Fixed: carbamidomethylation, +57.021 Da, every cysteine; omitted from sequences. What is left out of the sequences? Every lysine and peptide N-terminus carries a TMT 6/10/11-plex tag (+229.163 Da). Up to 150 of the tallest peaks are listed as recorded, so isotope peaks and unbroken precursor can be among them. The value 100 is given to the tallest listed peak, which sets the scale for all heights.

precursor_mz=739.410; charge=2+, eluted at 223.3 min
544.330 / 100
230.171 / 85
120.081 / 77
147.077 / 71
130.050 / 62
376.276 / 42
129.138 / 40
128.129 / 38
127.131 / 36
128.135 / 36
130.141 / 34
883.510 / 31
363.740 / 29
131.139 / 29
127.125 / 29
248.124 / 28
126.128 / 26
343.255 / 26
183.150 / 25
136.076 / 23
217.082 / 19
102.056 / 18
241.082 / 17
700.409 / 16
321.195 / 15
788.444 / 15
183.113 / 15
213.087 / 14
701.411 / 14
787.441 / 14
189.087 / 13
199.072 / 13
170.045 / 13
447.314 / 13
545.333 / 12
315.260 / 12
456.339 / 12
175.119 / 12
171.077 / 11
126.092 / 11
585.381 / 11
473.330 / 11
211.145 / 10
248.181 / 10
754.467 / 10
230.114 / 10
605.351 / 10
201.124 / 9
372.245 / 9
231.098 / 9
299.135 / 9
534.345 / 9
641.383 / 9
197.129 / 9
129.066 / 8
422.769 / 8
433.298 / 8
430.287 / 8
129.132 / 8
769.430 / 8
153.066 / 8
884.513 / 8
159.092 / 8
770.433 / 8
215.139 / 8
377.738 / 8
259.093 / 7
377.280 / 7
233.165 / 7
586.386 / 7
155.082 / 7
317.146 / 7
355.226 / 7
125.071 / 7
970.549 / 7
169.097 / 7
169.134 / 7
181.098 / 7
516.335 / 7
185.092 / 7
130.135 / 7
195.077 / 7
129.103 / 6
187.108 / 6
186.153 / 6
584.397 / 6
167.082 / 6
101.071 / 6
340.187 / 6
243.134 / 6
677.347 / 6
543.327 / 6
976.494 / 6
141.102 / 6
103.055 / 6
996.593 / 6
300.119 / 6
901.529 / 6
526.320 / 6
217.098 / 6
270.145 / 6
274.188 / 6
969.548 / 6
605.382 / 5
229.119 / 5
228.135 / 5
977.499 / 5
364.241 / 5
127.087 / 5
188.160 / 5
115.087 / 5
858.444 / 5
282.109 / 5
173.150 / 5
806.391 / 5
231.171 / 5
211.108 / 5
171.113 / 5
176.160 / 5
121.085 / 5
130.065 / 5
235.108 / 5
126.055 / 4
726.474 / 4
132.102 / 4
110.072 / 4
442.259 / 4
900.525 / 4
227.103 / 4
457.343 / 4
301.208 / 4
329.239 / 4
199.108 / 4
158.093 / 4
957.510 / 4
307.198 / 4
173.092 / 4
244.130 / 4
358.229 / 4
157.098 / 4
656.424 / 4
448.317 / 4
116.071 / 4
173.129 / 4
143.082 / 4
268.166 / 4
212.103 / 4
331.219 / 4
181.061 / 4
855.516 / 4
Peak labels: y1+ = 147.077, y2+ = 248.124, b1+ = 343.255, b2+ = 430.287, b3+ = 544.330, b4+ = 641.383, b5+ = 754.467, b6+ = 883.510, b7+ = 996.593, y1-H2O+ = 129.066, y2-H2O+ = 230.114, y2-NH3+ = 231.098, y3-H2O+ = 317.146, b3-H2O+ = 526.320, a1+ = 315.260, a3+ = 516.335, a5+ = 726.474, a6+ = 855.516, int(SNP) = 299.135, int(PIE) = 340.187, immonium Q = 101.071, immonium E = 102.056, immonium F = 120.081, intact tag = 230.171, reporter ion = 126.128, reporter ion = 127.125, reporter ion = 127.131, reporter ion = 128.129, reporter ion = 128.135, reporter ion = 129.132, reporter ion = 129.138, reporter ion = 130.135, reporter ion = 130.141, reporter ion = 131.139, immonium F M+1 = 121.085, b3+ M+1 = 545.333, b6+ M+1 = 884.513
Top candidate: LSNPIELFSTQ
Posterior probability: 99%
PTMs: only the fixed ones
Chemical formula: C64[13C]4H109N14[15N]O21
Order taken from the database: F8-S9

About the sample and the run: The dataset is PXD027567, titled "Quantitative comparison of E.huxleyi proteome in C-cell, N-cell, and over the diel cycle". The sample was sourced from Emiliania huxleyi. The digesting enzyme was trypsin. MS2 spectra: HCD, acquired on Q Exactive HF.